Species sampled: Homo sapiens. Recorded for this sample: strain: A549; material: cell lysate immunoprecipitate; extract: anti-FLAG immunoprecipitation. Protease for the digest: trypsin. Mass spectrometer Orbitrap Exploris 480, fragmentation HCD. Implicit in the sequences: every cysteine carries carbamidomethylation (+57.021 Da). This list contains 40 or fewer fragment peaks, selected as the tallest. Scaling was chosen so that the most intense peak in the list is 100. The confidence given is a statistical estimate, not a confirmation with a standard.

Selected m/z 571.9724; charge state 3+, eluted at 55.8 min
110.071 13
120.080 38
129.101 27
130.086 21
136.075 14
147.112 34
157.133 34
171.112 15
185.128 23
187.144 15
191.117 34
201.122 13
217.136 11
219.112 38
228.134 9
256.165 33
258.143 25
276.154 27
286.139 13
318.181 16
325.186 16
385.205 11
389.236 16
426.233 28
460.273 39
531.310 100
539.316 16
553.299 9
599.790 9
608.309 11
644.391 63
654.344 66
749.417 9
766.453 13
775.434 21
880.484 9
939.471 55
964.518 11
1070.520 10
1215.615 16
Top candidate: TPVQLDLGDMLAALEK [near certain, 98%]
Mass error: -3.8 ppm | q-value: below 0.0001 | Stretches of unproven order: T1-Q4, L7-D9
Ions assigned: y5 531.310; b6 654.344; y6 644.391; b9 939.471; y4 460.273; LA-CO internal 157.133; y1 147.112; LAA internal 256.165; b4 426.233; y1-H2O 129.101; y2 276.154; y2-H2O 258.143; LA internal 185.128; y1-NH3 130.086; y7 775.434; PVQ internal 325.186; y3 389.236; b5 539.316; a2 171.112; DLG internal 286.139; AALE internal 385.205; b10 1070.520; b7-H2O 749.417; VQ internal 228.134